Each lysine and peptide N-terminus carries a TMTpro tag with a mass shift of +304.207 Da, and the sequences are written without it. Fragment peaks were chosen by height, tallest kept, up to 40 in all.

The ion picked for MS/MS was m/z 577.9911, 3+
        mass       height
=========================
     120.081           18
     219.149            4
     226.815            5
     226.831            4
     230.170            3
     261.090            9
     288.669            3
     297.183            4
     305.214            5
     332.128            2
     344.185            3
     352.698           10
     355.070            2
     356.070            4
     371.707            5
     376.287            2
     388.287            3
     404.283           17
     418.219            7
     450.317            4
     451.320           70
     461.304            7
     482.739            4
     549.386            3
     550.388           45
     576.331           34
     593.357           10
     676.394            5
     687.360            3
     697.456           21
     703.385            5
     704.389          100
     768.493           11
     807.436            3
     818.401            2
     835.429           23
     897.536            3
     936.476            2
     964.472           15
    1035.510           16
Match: VGDQMEAFVK 0.99
Modified residues: only the fixed ones | Chemical formula: C65[13C]14H128N14[15N]4O22S | Error: -0.4 ppm | Share of listed intensity explained: 83% | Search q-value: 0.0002
Assigned peaks:
451.320 y1
550.388 y2
697.456 y3
768.493 y4
897.536 y5
404.283 b1
461.304 b2
576.331 b3
704.389 b4
835.429 b5
964.472 b6
1035.510 b7
687.360 b4-NH3
818.401 b5-NH3
376.287 a1
676.394 a4
807.436 a5
936.476 a6
261.090 int ME
332.128 int MEA
120.081 Imm-F
305.214 intact tag

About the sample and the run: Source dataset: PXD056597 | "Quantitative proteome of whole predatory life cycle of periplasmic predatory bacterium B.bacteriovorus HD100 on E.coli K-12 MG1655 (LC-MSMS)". Species sampled: Bdellovibrio bacteriovorus HD100. Sample conditions: strain: HD100 and K-12 MG1655; material: cell pellet; genotype: wild type; medium: Ca/HEPES buffer. Peptides were generated by digestion with trypsin. The instrument was Orbitrap Fusion Lumos.